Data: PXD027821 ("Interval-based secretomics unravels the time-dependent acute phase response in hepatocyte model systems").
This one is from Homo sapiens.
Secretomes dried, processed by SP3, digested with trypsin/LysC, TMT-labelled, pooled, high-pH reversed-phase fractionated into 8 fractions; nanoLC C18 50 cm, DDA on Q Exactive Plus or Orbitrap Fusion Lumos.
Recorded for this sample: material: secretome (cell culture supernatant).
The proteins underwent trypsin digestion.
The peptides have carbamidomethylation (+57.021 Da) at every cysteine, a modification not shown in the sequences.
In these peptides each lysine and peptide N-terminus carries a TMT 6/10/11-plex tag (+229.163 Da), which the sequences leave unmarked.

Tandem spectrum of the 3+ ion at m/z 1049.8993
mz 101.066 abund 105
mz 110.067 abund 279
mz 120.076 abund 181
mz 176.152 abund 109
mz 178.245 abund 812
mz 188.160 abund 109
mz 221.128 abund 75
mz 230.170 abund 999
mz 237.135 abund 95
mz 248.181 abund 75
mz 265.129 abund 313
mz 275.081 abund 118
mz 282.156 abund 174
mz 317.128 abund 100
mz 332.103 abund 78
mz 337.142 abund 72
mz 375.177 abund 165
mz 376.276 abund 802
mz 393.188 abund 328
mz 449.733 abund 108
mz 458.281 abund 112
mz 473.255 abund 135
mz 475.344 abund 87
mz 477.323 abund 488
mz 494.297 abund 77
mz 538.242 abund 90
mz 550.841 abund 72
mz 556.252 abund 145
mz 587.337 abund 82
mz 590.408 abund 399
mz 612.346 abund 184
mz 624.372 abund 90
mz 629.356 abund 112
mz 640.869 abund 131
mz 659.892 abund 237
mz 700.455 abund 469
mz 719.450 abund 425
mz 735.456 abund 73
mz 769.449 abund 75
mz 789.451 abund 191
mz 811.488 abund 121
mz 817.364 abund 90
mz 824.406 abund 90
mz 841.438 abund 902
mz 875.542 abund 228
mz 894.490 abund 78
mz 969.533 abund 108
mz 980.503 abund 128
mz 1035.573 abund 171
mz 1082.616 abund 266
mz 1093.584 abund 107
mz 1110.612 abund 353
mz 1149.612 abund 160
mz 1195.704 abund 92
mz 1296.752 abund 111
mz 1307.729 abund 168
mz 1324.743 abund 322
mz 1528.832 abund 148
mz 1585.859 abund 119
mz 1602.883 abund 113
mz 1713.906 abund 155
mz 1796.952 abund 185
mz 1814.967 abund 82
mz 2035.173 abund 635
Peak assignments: tag ion = 230.170, internal NC = 275.081, internal CGV = 317.128, internal NCG = 332.103, y1 = 376.276, b6 2+ = 449.733, b2 = 473.255, y2 = 477.323, y3 = 590.408, b9 2+ = 612.346, b3 = 629.356, y4 = 719.450, b5-NH3 = 824.406, b5 = 841.438, y6 = 875.542, b7-NH3 = 980.503, y7 = 1035.573, a8 = 1082.616, b8-NH3 = 1093.584, b8 = 1110.612, y8 = 1149.612, a10 = 1296.752, b10-NH3 = 1307.729, b10 = 1324.743, b12 = 1528.832, b13 = 1585.859, b14 = 1713.906, b15-H2O = 1796.952, b15 = 1814.967
Matches: {"NERPDGVLLTFGGQTALNCGVELTK": 0.99}
PTMs: only the fixed ones | Share of listed intensity explained: 56% | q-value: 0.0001 | Protein match: Multifunctional protein CAD (CAD, P27708) | Species: Homo sapiens | Measured neutral mass: 3146.676 Da | Residues the ladder does not order: N1-E2, P4-D5, V7-L8, F11-G12, A16-L17, G20-V21